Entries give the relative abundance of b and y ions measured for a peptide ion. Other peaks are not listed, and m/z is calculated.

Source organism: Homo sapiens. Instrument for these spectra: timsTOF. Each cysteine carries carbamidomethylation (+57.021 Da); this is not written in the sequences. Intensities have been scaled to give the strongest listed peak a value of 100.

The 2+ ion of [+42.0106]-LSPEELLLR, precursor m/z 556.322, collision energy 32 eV
[243.134,26] [b2],
[288.203,23] [y2],
[340.187,23] [b3],
[401.287,16] [y3],
[469.229,14] [b4],
[514.371,14] [y4],
[643.414,47] [y5],
[711.356,20] [b6],
[772.456,26] [y6],
[869.509,100] [y7],
[956.541,72] [y8]

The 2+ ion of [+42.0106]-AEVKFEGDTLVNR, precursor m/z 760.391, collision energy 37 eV
[243.098,75] [b2],
[289.162,62] [y2],
[342.166,62] [b3],
[388.230,100] [y3],
[470.261,58] [b4],
[501.314,97] [y4],
[602.362,34] [y5],
[617.329,78] [b5],
[717.389,74] [y6],
[746.372,61] [b6],
[774.410,69] [y7],
[803.393,26] [b7],
[903.453,78] [y8],
[918.420,46] [b8],
[1050.521,90] [y9],
[1132.552,34] [b10],
[1178.616,30] [y10],
[1277.685,26] [y11],
[1345.663,47] [b12]

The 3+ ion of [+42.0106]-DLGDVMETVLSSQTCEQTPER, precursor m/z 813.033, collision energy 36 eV
[401.214,89] [y3],
[1020.441,67] [y8],
[1055.475,100] [y18++]

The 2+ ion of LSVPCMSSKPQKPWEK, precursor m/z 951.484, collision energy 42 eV
[559.287,29] [y4],
[687.382,49] [y5],
[862.380,51] [b8],
[912.494,100] [y7],
[990.475,58] [b9],
[1127.621,31] [y9]

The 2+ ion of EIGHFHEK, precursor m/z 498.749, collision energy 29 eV
[413.214,59] [y3],
[560.283,26] [y4],
[584.283,100] [b5],
[754.363,40] [y6],
[850.384,68] [b7]

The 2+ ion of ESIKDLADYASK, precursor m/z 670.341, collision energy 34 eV
[234.145,55] [y2],
[468.245,43] [y4],
[573.288,73] [b5],
[583.272,31] [y5],
[654.309,69] [y6],
[686.372,43] [b6],
[757.409,26] [b7],
[767.393,37] [y7],
[872.436,100] [b8],
[882.420,38] [y8],
[1010.515,55] [y9],
[1035.499,21] [b9],
[1106.536,22] [b10],
[1123.599,40] [y10],
[1193.568,39] [b11]

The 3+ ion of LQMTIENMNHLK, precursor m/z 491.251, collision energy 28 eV
[242.150,56] [b2],
[260.197,27] [y2],
[373.190,30] [b3],
[378.695,39] [y6++],
[397.256,44] [y3],
[443.216,48] [y7++],
[474.238,22] [b4],
[499.758,85] [y8++],
[511.299,59] [y4],
[550.282,67] [y9++],
[587.322,32] [b5],
[615.802,49] [y10++],
[642.339,24] [y5],
[679.831,100] [y11++],
[756.382,39] [y6],
[885.425,83] [y7],
[998.509,47] [y8],
[1099.556,48] [y9]

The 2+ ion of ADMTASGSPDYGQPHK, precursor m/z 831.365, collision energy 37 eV
[284.172,93] [y2],
[318.112,82] [b3],
[381.224,41] [y3],
[419.159,50] [b4],
[490.197,64] [b5],
[509.283,63] [y4],
[566.305,76] [y5],
[577.229,93] [b6],
[634.250,84] [b7],
[721.282,83] [b8],
[729.368,100] [y6],
[933.362,77] [b10],
[941.448,83] [y8],
[1028.480,75] [y9],
[1085.501,39] [y10],
[1096.425,55] [b11],
[1172.533,58] [y11],
[1243.570,71] [y12],
[1281.505,51] [b13]

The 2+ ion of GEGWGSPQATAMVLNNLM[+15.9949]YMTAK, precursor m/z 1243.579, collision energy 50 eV
[450.238,74] [y4],
[760.337,72] [y6],
[987.464,79] [y8],
[1101.507,27] [y9],
[1272.568,87] [b13],
[1385.652,100] [b14],
[1613.738,36] [b16]

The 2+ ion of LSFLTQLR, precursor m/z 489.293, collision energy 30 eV
[201.123,72] [b2],
[416.262,60] [y3],
[517.309,100] [y4],
[562.324,41] [b5],
[630.393,22] [y5],
[777.462,72] [y6],
[864.494,45] [y7]